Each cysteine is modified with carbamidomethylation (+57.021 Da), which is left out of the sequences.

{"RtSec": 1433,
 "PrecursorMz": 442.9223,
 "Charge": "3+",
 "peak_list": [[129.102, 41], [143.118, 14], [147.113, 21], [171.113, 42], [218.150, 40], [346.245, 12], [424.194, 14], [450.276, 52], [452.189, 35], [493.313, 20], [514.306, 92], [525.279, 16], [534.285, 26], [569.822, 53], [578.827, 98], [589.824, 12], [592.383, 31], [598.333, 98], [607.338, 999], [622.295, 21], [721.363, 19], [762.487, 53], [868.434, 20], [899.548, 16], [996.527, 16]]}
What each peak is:
147.113	y1
218.150	y2
346.245	y3
493.313	y4
592.383	y5
762.487	y7
899.548	y8
450.276	y8²⁺
514.306	y10²⁺
578.827	y11²⁺
607.338	y12²⁺
171.113	b2
622.295	b7
129.102	y1-H2O
569.822	y11-H2O²⁺
598.333	y12-H2O²⁺
143.118	a2
Candidate: IGEGAHGIVFKAK
How sure: 99%
Modifications: none
Elemental formula: C61H99N17O16
Calculated mass: 1325.7456 Da
Explained intensity: 92%
Bond coverage: 11 of 12
Neutral mass: 1325.745 Da

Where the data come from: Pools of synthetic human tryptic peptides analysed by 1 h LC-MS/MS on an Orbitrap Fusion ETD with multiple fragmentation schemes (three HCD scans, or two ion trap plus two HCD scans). Sample details: run type: standard. MS2 fragmentation method: HCD. No biological sample was used; the peptides were synthesised.